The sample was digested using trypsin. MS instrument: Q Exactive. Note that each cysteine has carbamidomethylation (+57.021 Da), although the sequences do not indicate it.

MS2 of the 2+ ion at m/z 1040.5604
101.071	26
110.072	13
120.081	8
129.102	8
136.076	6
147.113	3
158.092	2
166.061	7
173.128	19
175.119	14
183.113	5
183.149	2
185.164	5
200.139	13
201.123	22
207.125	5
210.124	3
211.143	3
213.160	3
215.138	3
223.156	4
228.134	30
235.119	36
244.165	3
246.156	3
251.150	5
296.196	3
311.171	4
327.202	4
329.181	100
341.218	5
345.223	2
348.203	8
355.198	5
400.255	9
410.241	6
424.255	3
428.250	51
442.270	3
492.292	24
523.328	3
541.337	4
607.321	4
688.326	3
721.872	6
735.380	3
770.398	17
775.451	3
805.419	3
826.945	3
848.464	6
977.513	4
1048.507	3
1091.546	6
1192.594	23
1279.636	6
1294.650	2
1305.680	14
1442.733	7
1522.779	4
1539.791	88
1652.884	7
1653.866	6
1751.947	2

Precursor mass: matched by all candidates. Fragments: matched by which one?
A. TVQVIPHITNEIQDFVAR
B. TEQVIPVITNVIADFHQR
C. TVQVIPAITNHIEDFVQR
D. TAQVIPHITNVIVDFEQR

(A)

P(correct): 99%
Identified fragments:
175.119	y1
246.156	y2
345.223	y3
492.292	y4
607.321	y5
735.380	y6
848.464	y7
977.513	y8
1091.546	y9
1192.594	y10
1305.680	y11
1442.733	y12
721.872	y12++
1539.791	y13
770.398	y13++
1652.884	y14
826.945	y14++
1751.947	y15
201.123	b2
329.181	b3
428.250	b4
541.337	b5
775.451	b7
158.092	y1-NH3
1522.779	y13-NH3
183.113	b2-H2O
311.171	b3-H2O
410.241	b4-H2O
523.328	b5-H2O
173.128	a2
400.255	a4
183.149	int. IP-CO
185.164	int. VI-CO
200.139	int. VQ-CO
207.125	int. PH-CO
211.143	int. IP
213.160	int. VI
215.138	int. IT
223.156	int. HI-CO
228.134	int. VQ
235.119	int. PH
251.150	int. HI
327.202	int. VQV
341.218	int. QVI
348.203	int. IPH
101.071	Imm-Q
110.072	Imm-H
120.081	Imm-F